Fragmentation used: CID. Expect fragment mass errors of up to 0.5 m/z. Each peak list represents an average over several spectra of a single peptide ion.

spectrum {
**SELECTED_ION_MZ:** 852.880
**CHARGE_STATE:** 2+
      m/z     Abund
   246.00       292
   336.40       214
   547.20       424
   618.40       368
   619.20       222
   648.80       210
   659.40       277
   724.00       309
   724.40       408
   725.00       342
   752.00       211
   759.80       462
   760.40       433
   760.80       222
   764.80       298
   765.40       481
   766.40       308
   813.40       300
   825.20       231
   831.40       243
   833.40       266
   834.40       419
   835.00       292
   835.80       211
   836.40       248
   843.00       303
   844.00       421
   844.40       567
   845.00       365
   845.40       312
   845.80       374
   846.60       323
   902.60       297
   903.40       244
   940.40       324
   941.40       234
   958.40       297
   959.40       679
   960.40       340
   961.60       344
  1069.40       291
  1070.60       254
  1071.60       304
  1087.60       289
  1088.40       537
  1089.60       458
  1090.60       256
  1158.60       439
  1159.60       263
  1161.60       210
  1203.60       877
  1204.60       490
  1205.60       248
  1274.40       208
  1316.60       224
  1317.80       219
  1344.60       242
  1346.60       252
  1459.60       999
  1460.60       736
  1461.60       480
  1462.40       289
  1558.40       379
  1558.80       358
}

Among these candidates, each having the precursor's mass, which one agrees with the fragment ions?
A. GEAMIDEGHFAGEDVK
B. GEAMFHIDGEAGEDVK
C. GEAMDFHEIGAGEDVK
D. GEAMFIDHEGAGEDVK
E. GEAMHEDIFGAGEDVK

Choice A, GEAMIDEGHFAGEDVK.

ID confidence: very strong
Labelled peaks: 246.00 [y2]; 547.20 [y5]; 618.40 [y6]; 765.40 [y7]; 902.60 [y8]; 959.40 [y9]; 1088.40 [y10]; 1203.60 [y11]; 1316.60 [y12]; 724.40 [y13 2+]; 759.80 [y14 2+]; 940.40 [b9]; 1087.60 [b10]; 1158.60 [b11]; 1344.60 [b13]; 1459.60 [b14]; 1558.80 [b15]; 1069.40 [b10-H2O]; 844.00 [prec-H2O 2+]; 766.40 [y7 iso1]; 941.40 [b9 iso1]; 960.40 [y9 iso1]; 1089.60 [y10 iso1]; 1159.60 [b11 iso1]; 1204.60 [y11 iso1]; 1460.60 [b14 iso1]